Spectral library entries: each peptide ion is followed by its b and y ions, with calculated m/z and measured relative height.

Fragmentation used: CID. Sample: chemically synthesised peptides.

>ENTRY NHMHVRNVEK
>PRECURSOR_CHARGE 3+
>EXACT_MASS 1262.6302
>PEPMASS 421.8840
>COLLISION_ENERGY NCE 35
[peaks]
(744.4363,16) (y6)
(645.3679,6) (y5)
(619.2769,8) (b5)
(575.3009,170) (y9²⁺)
(559.2697,999) (b9²⁺)
(506.7715,823) (y8²⁺)
(494.7483,176) (b8²⁺)
(489.2667,30) (y4)
(445.2141,44) (b7²⁺)
(441.2512,188) (y7²⁺)
(388.1927,60) (b6²⁺)
(383.1496,103) (b3)
(375.2238,19) (y3)
(323.1876,22) (y5²⁺)
(310.1421,18) (b5²⁺)
(276.1554,21) (y2)
(252.1091,281) (b2)
(245.1370,4) (y4²⁺)
(147.1128,141) (y1)
$$$$

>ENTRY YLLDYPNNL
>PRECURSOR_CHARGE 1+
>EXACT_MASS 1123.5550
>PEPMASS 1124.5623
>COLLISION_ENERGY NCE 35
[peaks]
(993.4677,197) (b8)
(961.4989,7) (y8)
(879.4247,54) (b7)
(848.4149,120) (y7)
(765.3818,30) (b6)
(735.3308,59) (y6)
(668.3290,125) (b5)
(620.3038,250) (y5)
(505.2657,22) (b4)
(457.2405,999) (y4)
(390.2387,3) (b3)
(360.1878,9) (y3)
$$$$

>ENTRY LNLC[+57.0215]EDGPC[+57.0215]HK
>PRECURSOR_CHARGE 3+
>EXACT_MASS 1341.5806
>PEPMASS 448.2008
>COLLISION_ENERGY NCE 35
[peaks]
(1059.4233,1) (b9)
(1002.3768,5) (y8)
(842.3461,20) (y7)
(802.3400,2) (b7)
(745.3185,69) (b6)
(713.3035,21) (y6)
(630.2916,16) (b5)
(615.2555,774) (y10²⁺)
(598.2766,122) (y5)
(558.2341,999) (y9²⁺)
(541.2551,33) (y4)
(501.6920,317) (y8²⁺)
(444.2024,1) (y3)
(421.6767,144) (y7²⁺)
(357.1554,96) (y6²⁺)
(341.2183,78) (b3)
(299.6419,505) (y5²⁺)
(284.1717,12) (y2)
(271.1312,13) (y4²⁺)
(228.1343,261) (b2)
(222.6048,3) (y3²⁺)
(147.1128,14) (y1)
(142.5895,1) (y2²⁺)
$$$$

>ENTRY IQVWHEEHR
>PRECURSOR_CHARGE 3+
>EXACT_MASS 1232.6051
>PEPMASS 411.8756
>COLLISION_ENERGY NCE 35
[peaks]
(922.4418,1) (b7)
(893.4012,2) (y6)
(793.3992,2) (b6)
(707.3220,11) (y5)
(664.3566,3) (b5)
(570.2631,21) (y4)
(560.7678,178) (y8²⁺)
(530.2540,17) (b8²⁺)
(527.2977,1) (b4)
(496.7385,999) (y7²⁺)
(461.7245,7) (b7²⁺)
(447.2043,92) (y6²⁺)
(441.2205,10) (y3)
(397.2032,9) (b6²⁺)
(354.1646,52) (y5²⁺)
(341.2183,19) (b3)
(332.6819,14) (b5²⁺)
(312.1779,22) (y2)
(285.6352,2) (y4²⁺)
(242.1499,117) (b2)
(221.1139,2) (y3²⁺)
(175.1190,13) (y1)
(156.5926,2) (y2²⁺)
$$$$

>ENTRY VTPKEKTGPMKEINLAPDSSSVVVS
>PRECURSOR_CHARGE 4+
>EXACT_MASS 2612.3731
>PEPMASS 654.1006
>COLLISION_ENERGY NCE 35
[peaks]
(1205.1383,1) (b23²⁺)
(1174.5950,1) (y12)
(1155.6041,7) (b22²⁺)
(1106.0699,11) (b21²⁺)
(1069.5710,2) (b10)
(1062.5540,2) (b20²⁺)
(1030.0406,1) (y20²⁺)
(975.5219,2) (b18²⁺)
(947.4680,6) (y10)
(938.5306,1) (b9)
(915.4693,2) (y18²⁺)
(886.9586,1) (y17²⁺)
(876.4309,29) (y9)
(869.4820,29) (b16²⁺)
(841.4778,2) (b8)
(838.4322,22) (y16²⁺)
(833.9634,3) (b15²⁺)
(803.7613,999) (b23³⁺)
(784.4564,1) (b7)
(779.3781,8) (y8)
(777.4214,3) (b14²⁺)
(772.9119,8) (y15²⁺)
(770.7385,264) (b22³⁺)
(737.7157,46) (b21³⁺)
(730.0437,4) (y21³⁺)
(720.4000,3) (b13²⁺)
(687.0295,1) (y20³⁺)
(679.6943,5) (b19³⁺)
(664.3512,1) (y7)
(663.8579,1) (b12²⁺)
(579.9904,60) (b16³⁺)
(577.3192,4) (y6)
(556.3114,5) (b15³⁺)
(555.3137,6) (b5)
(518.6167,1) (b14³⁺)
(490.2871,1) (y5)
(442.9077,1) (b12³⁺)
(426.2711,2) (b4)
(403.2551,6) (y4)
(357.1952,2) (b10³⁺)
(342.2080,1) (b6²⁺)
(304.1867,7) (y3)
(298.1761,2) (b3)
(205.1183,19) (y2)
(201.1234,4) (b2)
$$$$